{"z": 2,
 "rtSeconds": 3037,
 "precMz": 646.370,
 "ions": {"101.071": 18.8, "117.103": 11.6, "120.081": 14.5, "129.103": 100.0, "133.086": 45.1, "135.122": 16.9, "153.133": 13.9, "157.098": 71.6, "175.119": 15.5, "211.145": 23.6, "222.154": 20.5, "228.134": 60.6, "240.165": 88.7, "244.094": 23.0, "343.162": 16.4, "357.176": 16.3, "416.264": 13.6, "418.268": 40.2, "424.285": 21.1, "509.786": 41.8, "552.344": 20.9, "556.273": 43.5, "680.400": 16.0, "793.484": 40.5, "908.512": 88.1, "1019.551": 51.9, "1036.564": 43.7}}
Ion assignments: Q immonium (101.071), a2 (129.103), y1-H2O (135.122), y1 (153.133), b2 (157.098), y2-H2O (222.154), int(VQ) (228.134), y2 (240.165), int(QD) (244.094), int(VQD) (343.162), int(QDL) (357.176), y4 (424.285), y9-H2O²⁺ (509.786), y5 (552.344), y6 (680.400), y7 (793.484), y8 (908.512), y9-NH3 (1019.551), y9 (1036.564)
Leading candidate: GVVQDLQQAISK[Label:13C(6)]
Confidence: confident, 99%
Calculated mass: 1290.7239 Da
Explained intensity: 79%
Backbone bonds with an ion: 9 of 11
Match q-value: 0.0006
Precursor neutral mass: 1290.725 Da
Order not fixed by the main ion series: G1-V2, A9-I10

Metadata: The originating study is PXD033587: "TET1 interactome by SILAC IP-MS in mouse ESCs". Sample: Mus musculus. Sample details: material: embryonic stem cells; silac mix: Tet1 FLAG IP (light) vs empty vector IP (heavy). The proteins underwent trypsin digestion. Data were collected with HCD fragmentation on LTQ Orbitrap Velos.